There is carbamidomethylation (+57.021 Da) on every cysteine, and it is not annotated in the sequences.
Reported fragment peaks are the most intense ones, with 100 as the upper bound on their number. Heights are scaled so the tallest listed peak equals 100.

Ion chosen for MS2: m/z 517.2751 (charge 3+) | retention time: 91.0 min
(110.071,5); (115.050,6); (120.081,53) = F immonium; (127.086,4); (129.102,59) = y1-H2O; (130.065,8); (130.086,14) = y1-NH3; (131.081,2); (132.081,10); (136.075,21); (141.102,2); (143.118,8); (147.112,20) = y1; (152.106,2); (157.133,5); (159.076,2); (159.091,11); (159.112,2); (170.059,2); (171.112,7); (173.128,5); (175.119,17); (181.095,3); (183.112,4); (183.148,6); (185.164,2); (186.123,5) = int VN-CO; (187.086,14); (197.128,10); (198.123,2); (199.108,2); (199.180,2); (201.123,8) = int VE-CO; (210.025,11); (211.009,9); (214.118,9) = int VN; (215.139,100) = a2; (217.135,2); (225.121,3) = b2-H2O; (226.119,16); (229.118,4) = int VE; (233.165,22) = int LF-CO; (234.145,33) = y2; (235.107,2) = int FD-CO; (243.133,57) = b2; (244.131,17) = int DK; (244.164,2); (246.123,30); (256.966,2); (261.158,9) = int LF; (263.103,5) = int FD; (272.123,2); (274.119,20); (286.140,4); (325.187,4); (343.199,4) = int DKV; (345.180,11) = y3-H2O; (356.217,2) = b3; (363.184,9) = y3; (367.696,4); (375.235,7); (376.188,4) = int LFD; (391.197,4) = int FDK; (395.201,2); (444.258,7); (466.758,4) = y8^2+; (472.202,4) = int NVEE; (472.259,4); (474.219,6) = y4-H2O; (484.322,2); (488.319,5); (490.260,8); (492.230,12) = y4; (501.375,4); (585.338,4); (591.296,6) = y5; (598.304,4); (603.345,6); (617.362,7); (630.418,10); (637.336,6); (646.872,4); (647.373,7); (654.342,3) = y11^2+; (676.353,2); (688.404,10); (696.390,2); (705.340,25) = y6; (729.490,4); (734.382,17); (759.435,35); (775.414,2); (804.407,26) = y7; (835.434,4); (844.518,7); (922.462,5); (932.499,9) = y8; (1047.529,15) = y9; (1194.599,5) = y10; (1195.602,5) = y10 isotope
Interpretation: LELFDKVNVEESK [0.99]
Mods: none | Error: -0.0 ppm | Intensity explained: 56% | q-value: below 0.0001 | Order not shown by the fragments: L1-E2
Further peaks fit a co-eluting peptide: SWAAEIISR (2+), giving y1 175.12, b2 274.12, y3 375.24, y4 488.32, y5 617.36, y7 759.44

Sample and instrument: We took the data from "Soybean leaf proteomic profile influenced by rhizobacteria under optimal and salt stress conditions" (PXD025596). Sampled organism(s): Glycine max. Peptides were produced with trypsin as the protease. These spectra were measured on Q Exactive HF.